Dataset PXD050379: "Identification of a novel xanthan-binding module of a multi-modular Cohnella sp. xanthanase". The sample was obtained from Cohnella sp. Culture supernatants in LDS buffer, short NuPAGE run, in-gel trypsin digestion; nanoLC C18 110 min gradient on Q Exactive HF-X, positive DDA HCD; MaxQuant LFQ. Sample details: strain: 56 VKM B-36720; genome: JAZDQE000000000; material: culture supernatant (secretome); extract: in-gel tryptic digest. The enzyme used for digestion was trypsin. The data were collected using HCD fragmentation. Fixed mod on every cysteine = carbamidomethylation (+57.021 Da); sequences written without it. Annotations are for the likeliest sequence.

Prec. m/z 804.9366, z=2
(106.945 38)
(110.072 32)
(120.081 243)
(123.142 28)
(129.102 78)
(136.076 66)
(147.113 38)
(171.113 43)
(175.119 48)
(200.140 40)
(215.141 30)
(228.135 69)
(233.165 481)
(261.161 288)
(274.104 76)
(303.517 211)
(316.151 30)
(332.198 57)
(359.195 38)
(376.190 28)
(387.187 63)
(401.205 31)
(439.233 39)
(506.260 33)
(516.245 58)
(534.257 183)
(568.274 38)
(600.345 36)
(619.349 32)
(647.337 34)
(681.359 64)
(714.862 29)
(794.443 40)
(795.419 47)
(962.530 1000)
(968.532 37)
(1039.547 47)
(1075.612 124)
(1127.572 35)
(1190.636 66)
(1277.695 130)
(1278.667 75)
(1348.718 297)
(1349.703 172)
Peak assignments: y1 at 175.119 | y3 at 439.233 | y4 at 568.274 | y5 at 681.359 | y6 at 794.443 | y8 at 962.530 | y9 at 1075.612 | y10 at 1190.636 | y12 at 1348.718 | b2 at 261.161 | b3 at 332.198 | b5 at 534.257 | b6 at 647.337 | b5-H2O at 516.245 | a2 at 233.165 | a5 at 506.260 | a6 at 619.349 | internal ASD at 274.104 | internal SDI at 316.151 | internal IASD at 387.187 | immonium F at 120.081 | immonium Y at 136.076
Suggested sequence: FIASDIPAILEYTR (99%)
Modifications: none
Elemental formula: C75H117N17O22
Theoretical neutral mass: 1607.8559 Da
Intensity explained: 72%
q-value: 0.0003
From protein: Glutamine--fructose-6-phosphate aminotransferase [isomerizing] (glmS, A0ABT6T9G9)
Protein positions: 188-201
Neutral mass: 1607.859 Da